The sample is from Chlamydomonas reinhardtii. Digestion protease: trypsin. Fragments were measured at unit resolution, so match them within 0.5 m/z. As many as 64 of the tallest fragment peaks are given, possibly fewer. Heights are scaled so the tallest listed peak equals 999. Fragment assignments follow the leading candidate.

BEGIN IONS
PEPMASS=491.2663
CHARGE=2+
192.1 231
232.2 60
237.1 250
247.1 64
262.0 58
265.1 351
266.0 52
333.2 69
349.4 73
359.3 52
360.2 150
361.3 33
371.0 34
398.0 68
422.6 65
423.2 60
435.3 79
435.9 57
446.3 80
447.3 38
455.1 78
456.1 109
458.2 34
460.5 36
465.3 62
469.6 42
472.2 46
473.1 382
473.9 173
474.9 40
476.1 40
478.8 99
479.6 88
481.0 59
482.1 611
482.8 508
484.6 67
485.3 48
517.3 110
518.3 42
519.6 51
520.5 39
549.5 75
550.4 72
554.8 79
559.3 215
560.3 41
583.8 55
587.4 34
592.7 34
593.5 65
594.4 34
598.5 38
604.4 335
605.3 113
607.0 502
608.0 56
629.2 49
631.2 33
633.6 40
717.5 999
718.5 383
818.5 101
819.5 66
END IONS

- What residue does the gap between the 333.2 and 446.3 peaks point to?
  Measured gap 113.1 versus residue mass 113.1: a match to leucine or isoleucine (L/I).

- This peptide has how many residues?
  Number of residues: 9.

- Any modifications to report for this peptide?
  None to report.

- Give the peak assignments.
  {"y(3)": 333.2, "y(4)": 446.3, "y(5)": 517.3, "y(6)": 604.4, "y(7)": 717.5, "y(8)": 818.5, "b(2)": 265.1, "b(4)": 465.3, "b(2)-H2O": 247.1, "b(3)-H2O": 360.2, "a(2)": 237.1, "precursor-H2O++": 482.1, "y(6) isotope": 605.3, "y(7) isotope": 718.5, "y(8) isotope": 819.5}

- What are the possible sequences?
  1. YTLSAIADK [99%]

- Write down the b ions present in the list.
  b2 and b4.

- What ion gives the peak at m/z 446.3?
  m/z 446.3 = y(4); the last 4 residues (IADK), charge 1+.